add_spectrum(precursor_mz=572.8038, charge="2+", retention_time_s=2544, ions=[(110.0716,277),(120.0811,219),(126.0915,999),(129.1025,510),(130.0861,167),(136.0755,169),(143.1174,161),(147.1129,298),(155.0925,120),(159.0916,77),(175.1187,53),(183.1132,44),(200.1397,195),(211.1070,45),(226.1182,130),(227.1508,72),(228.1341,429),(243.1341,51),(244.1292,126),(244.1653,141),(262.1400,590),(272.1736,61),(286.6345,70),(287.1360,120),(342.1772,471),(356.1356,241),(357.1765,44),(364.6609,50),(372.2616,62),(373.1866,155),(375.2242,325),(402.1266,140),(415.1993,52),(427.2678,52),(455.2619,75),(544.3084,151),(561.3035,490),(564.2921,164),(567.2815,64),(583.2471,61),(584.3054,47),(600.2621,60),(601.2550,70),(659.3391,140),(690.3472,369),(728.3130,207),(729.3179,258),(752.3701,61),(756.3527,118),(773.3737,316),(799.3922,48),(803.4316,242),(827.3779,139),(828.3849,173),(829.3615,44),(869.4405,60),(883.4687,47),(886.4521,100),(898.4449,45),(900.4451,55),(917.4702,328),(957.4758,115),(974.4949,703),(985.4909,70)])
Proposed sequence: [+42.0106]-KGNLEWLDK [99%]
Mods: acetylation on the N-terminus
Intensity explained: 55%
Bonds covered: 8 of 8
Protein match: Vacuolar protein-sorting-associated protein 25 (VPS25, Q9BRG1)
Taxon: Homo sapiens
Precursor neutral mass: 1143.593 Da
Order not fixed by the main ion series: none
Peaks accounted for: 129.1025 -> y(1)-H2O, 130.0861 -> y(1)-NH3, 143.1174 -> a(1), 147.1129 -> y(1), 159.0916 -> imm(W), 200.1397 -> a(2), 211.1070 -> b(2)-NH3, 228.1341 -> b(2), 243.1341 -> internal-LE, 244.1292 -> y(2)-H2O, 262.1400 -> y(2), 342.1772 -> b(3), 357.1765 -> internal-NLE, 375.2242 -> y(3), 415.1993 -> internal-WLD, 427.2678 -> a(4), 455.2619 -> b(4), 561.3035 -> y(4), 564.2921 -> precursor-NH3++, 567.2815 -> b(5)-NH3, 584.3054 -> b(5), 690.3472 -> y(5), 752.3701 -> b(6)-H2O, 803.4316 -> y(6), 883.4687 -> b(7), 900.4451 -> y(7)-NH3, 917.4702 -> y(7), 957.4758 -> y(8)-NH3, 974.4949 -> y(8)

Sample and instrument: Species: Homo sapiens. The peptides come from proteins digested with trypsin. Fragment ions were generated by HCD.